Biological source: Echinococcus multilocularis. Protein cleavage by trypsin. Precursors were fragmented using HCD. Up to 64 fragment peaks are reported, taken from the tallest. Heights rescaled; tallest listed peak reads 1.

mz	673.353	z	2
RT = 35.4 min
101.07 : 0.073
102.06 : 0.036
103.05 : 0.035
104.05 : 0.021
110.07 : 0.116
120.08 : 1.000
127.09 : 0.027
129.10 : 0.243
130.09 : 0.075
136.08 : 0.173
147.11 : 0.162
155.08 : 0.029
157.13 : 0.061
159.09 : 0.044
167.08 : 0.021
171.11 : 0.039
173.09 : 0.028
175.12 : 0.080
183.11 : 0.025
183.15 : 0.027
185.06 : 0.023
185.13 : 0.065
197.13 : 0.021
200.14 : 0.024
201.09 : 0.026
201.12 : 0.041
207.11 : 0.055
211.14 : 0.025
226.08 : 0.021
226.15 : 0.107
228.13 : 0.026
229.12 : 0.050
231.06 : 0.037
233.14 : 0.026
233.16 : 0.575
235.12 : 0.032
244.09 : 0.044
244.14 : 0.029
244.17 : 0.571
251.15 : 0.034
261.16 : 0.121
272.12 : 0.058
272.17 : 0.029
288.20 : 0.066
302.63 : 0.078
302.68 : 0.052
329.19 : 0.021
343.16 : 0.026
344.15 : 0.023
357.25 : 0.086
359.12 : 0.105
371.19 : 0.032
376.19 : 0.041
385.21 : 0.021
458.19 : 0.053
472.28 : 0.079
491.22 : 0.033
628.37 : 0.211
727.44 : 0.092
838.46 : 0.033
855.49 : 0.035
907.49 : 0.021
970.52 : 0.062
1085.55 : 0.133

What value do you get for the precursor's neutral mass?
Neutral mass: 1344.691 Da; formula: (m/z − 1.00728) × 2.

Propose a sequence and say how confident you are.
1. FLDDQVGVDLPK (99%)

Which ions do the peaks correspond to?
147.11 -> y_1, 244.17 -> y_2, 357.25 -> y_3, 472.28 -> y_4, 628.37 -> y_6, 727.44 -> y_7, 855.49 -> y_8, 970.52 -> y_9, 1085.55 -> y_10, 261.16 -> b_2, 376.19 -> b_3, 491.22 -> b_4, 129.10 -> y_1-H2O, 130.09 -> y_1-NH3, 226.15 -> y_2-H2O, 838.46 -> y_8-NH3, 233.16 -> a_2, 183.15 -> int(LP-CO), 200.14 -> int(QV-CO), 201.12 -> int(LD-CO), 211.14 -> int(LP), 228.13 -> int(QV), 229.12 -> int(LD), 231.06 -> int(DD), 244.09 -> int(DQ), 272.12 -> int(GVD), 343.16 -> int(DQV), 344.15 -> int(LDD), 359.12 -> int(DDQ), 371.19 -> int(VGVD), 385.21 -> int(GVDL), 458.19 -> int(DDQV), 101.07 -> imm(Q), 120.08 -> imm(F)

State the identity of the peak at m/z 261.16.
That peak, m/z 261.16, is b_2: the first 2 residues (FL), charge 1+.